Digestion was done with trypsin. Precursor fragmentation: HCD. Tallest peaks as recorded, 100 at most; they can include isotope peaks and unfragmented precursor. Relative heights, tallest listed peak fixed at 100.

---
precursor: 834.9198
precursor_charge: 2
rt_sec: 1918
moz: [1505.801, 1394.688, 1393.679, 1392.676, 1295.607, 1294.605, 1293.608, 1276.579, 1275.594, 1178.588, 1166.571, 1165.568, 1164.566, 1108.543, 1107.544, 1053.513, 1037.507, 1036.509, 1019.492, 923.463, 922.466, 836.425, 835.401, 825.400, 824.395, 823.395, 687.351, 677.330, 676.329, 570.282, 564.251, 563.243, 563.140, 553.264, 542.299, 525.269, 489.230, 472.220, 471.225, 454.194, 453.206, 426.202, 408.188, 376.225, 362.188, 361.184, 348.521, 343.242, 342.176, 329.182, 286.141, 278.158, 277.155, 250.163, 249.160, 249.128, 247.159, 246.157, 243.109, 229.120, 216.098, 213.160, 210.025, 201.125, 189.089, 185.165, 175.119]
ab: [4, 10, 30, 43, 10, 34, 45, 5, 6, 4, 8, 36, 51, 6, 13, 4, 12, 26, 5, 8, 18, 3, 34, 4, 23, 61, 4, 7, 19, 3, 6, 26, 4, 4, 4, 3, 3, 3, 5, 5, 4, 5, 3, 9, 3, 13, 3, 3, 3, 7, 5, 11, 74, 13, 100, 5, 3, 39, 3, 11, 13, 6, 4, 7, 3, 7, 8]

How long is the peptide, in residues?
The peptide has 15 residues.

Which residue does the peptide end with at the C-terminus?
Arginine, R.

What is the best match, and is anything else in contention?
1. YIVEGANVFISDDAR 99%

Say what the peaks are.
a2 249.160, b2 277.155, y7 823.395, y11 1164.566, y12 1293.608, y13 1392.676, y2 246.157, y11 isotope 1165.568, y12 isotope 1294.605, y13 isotope 1393.679, y5 563.243, y9 1036.509, y7 isotope 824.395, y6 676.329, y8 922.466, y10 1107.544, a2 isotope 250.163, y3 361.184, y9 isotope 1037.507, b2 isotope 278.158, internal VE 229.120, y13 2nd isotope 1394.688, y12 2nd isotope 1295.607, b3 376.225, y1 175.119, y8 isotope 923.463, y11 2nd isotope 1166.571, y6 isotope 677.330, internal IV-CO 185.165, internal IS 201.125, y5 isotope 564.251, y12-H2O 1275.594, y10 isotope 1108.543, internal IV 213.160, internal VEG 286.141, y12-NH3 1276.579, y7 2nd isotope 825.400, internal GAN 243.109, y2 isotope 247.159, y3 isotope 362.188, internal GANV 342.176

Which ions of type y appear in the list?
y1, y2, y3, y5, y6, y7, y8, y9, y10, y11, y12 and y13.

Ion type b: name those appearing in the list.
b2 and b3.

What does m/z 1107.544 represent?
m/z: 1107.544 | Ion: y10 | Description: the last 10 residues (ANVFISDDAR), charge 1+

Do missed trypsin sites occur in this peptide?
No missed sites.